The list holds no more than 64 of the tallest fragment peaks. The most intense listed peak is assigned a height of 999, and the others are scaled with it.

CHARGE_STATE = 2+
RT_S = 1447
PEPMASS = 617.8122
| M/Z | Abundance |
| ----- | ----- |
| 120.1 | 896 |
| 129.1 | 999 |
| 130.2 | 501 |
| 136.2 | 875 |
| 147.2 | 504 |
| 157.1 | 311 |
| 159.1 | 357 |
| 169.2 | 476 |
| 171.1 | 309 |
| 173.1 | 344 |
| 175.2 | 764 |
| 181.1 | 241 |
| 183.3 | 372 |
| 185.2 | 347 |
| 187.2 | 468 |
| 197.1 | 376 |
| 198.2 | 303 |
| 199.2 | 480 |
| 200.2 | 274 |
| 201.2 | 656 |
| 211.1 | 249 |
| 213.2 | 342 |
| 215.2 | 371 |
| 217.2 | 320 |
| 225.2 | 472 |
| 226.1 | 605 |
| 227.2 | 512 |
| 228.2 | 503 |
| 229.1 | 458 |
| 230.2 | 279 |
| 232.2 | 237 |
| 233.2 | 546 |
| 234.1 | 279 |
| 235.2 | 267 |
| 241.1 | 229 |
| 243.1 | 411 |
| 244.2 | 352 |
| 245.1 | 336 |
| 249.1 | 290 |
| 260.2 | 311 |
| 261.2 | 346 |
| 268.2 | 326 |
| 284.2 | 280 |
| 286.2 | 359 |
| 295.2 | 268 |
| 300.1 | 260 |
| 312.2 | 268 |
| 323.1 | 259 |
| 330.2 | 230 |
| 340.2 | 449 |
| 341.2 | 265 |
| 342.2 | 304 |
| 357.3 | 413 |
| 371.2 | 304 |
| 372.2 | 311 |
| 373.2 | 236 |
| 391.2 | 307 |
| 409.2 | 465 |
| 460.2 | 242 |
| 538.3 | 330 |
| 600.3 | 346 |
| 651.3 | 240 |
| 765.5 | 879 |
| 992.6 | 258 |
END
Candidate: QNNINIESFR (confidence 99%)
Chemical formula: C52H83N17O18; Theoretical neutral mass: 1233.6102 Da; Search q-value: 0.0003; Protein match: Nondiscriminating glutamyl-tRNA synthetase EARS2, mitochondrial (LOC411707, A0A7M7MPD5); Order not shown by the fragments: Q1-N2, S8-F9
Matched peaks: immonium F 120.1; y1-H2O 157.1; y1 175.2; a2 215.2; b2-H2O 225.2; b2-NH3 226.1; b2 243.1; b3-NH3 340.2; b3 357.3; y3 409.2; y4 538.3; y5 651.3; y6 765.5; y8 992.6

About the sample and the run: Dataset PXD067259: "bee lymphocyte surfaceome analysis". Source organism: Apis mellifera. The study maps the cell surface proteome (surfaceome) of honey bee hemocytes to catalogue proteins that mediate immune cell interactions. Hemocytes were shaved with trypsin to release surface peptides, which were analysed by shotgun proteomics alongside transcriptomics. Hemolymph hemocytes pelleted, washed with EDTA-DPBS or EDTA-ABC, cell-surface shaving with trypsin 1 h at 37°C, supernatant further digested 16 h, Omix tip cleanup; nano LC (uPAC column) on Orbitrap Exploris 240, 60 min DDA shotgun. Sample conditions: material: hemocytes; extract: cell-surface tryptic shaving peptides. Digestion: trypsin. Fragmentation: HCD; instrument: Orbitrap Exploris 240. The fragment scans are low resolution (about ±0.5 m/z).